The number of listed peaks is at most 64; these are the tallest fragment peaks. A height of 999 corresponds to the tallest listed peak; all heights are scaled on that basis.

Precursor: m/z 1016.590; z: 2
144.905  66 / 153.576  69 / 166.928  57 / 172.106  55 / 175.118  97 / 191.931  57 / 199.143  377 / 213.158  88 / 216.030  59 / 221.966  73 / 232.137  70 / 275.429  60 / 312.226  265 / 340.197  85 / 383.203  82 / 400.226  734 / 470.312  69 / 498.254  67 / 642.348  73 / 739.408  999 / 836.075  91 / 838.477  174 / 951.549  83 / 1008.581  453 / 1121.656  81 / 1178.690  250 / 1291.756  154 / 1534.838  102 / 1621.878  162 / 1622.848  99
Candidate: VVIVSNELGLGLVPLEPAGR
How sure: 0.99
Chemical formula: C92H158N24O27 | Calculated mass: 2031.1728 Da | Share of listed intensity explained: 82% | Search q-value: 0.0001 | Protein match: Adenosylcobinamide kinase (cobU, A0A0K2GBB1) | Location: 163-182 | Precursor neutral mass: 2031.165 Da | Order not shown by the fragments: N6-E7, L15-E16, P17-A18
Peak annotations: 175.118 y1, 199.143 b2, 213.158 internal VI, 232.137 y2, 312.226 b3, 383.203 y4-NH3, 400.226 y4, 642.348 y6, 739.408 y7, 838.477 y8, 951.549 y9, 1008.581 y10, 1121.656 y11, 1178.690 y12, 1291.756 y13, 1534.838 y15, 1621.878 y16

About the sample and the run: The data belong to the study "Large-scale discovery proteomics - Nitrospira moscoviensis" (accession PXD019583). Source organism: Nitrospira moscoviensis. Sample conditions: run type: fraction series; strain: M-1; genome: NZ_CP011801.1; material: cells; medium: NOB mineral salts medium with nitrite; setting: membrane bioreactor, steady state; extract: soluble protein fraction, high pH reversed-phase fractionated; fraction: high pH fraction 7. Protease used: trypsin. MS used: Q Exactive.